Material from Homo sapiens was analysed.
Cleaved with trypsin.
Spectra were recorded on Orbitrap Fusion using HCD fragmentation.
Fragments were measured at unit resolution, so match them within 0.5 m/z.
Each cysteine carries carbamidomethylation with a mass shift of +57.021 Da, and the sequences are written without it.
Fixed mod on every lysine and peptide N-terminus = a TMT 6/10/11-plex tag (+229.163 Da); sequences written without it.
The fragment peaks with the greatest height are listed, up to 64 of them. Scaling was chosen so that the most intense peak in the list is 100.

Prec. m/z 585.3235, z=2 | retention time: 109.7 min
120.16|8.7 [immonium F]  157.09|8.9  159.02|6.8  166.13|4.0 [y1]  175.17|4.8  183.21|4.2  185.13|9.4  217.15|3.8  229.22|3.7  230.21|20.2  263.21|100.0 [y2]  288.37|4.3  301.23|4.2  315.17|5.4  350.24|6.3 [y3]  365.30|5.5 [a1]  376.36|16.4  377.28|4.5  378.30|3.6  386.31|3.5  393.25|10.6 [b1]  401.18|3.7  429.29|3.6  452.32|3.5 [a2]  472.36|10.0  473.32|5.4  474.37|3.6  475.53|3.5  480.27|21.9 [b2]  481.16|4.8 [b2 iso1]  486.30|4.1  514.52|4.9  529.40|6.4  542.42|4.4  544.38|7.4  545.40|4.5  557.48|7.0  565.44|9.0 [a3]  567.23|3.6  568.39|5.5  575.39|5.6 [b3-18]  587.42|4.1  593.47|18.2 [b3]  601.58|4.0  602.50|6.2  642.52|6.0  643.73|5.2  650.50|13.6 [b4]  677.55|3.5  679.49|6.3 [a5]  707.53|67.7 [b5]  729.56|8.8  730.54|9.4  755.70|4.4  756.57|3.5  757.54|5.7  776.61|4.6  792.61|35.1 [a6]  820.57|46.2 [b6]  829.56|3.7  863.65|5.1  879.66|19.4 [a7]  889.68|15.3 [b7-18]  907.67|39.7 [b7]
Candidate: YSIGGLSPF
Certainty: 99%
PTMs: only the fixed ones
Calculated monoisotopic mass: 1168.6331 Da
Precursor error: -0.6 ppm
Share of listed intensity explained: 63%
Backbone bonds with an ion: 8 of 8
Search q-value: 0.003
Source protein: Receptor-type tyrosine-protein phosphatase F (PTPRF, P10586)
Protein positions: 374-382
Species: Homo sapiens
Precursor neutral mass: 1168.632 Da
Termini: one end was not made by the enzyme